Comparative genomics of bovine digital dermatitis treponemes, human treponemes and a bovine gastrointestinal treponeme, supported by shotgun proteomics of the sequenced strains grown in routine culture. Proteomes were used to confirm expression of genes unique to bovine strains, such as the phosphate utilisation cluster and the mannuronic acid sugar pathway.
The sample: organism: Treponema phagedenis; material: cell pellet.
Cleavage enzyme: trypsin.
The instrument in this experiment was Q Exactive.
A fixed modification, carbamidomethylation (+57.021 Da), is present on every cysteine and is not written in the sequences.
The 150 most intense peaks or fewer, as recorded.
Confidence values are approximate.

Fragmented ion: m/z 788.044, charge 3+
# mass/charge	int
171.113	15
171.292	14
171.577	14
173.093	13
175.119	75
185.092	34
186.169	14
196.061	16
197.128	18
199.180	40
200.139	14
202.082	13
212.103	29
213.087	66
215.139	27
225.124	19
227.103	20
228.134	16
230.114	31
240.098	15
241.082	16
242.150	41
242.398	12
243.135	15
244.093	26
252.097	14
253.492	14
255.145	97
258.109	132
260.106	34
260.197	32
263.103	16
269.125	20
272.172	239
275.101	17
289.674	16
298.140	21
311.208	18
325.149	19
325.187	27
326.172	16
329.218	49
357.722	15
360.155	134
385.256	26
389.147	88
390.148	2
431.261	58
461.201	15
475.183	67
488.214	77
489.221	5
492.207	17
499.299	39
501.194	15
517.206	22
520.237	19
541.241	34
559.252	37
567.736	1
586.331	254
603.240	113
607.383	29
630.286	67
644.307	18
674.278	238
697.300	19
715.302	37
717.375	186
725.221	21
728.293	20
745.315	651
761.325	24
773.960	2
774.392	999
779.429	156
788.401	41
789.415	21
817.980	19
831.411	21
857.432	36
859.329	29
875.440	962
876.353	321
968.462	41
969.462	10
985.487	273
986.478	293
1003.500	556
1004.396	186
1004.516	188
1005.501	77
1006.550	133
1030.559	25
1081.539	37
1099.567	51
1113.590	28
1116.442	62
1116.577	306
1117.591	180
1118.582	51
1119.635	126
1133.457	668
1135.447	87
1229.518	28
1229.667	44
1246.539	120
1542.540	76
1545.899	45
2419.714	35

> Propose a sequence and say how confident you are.
DPFDQAAMQEIIQTGMSNLPR
Confidence in the match: 99%
Other candidates: -

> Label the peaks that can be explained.
y(1) at 175.119 | a(2) at 185.092 | internal-NL-CO at 200.139 | internal-SN at 202.082 | internal-QT-H2O at 212.103 | b(2) at 213.087 | internal-EI-CO at 215.139 | internal-EI-H2O at 225.124 | internal-NL at 228.134 | internal-QT at 230.114 | internal-QE-H2O at 240.098 | internal-IQ at 242.150 | internal-EI at 243.135 | internal-DQ at 244.093 | y(2)-NH3 at 255.145 | internal-QE at 258.109 | internal-MQ at 260.106 | internal-FD at 263.103 | y(2) at 272.172 | internal-NLP at 325.187 | b(3) at 360.155 | y(3) at 385.256 | internal-MQE at 389.147 | internal-MQE isotope at 390.148 | b(4) at 475.183 | internal-PFDQ at 488.214 | internal-PFDQ isotope at 489.221 | y(4) at 499.299 | internal-PFDQA at 559.252 | y(5) at 586.331 | b(5) at 603.240 | internal-PFDQAA at 630.286 | b(6) at 674.278 | y(6) at 717.375 | b(7)-NH3 at 728.293 | b(7) at 745.315 | y(7) at 774.392 | y(8)-H2O at 857.432 | b(8)-NH3 at 859.329 | y(8) at 875.440 | b(8) at 876.353 | y(9)-H2O at 985.487 | y(9)-NH3 at 986.478 | y(9) at 1003.500 | y(10) at 1116.577 | y(10) isotope at 1117.591 | b(10) at 1133.457 | b(11)-NH3 at 1229.518 | y(11) at 1229.667 | b(11) at 1246.539
Probable co-eluting peptide: SKIPEAYLQTIINIGDFSLIK [z=3] - y(2) at 260.197 | b(3) at 329.218 | y(5) at 607.383 | y(7) at 779.429 | b(7) at 789.415 | y(9) at 1006.550 | b(9) at 1030.559 | y(10) at 1119.635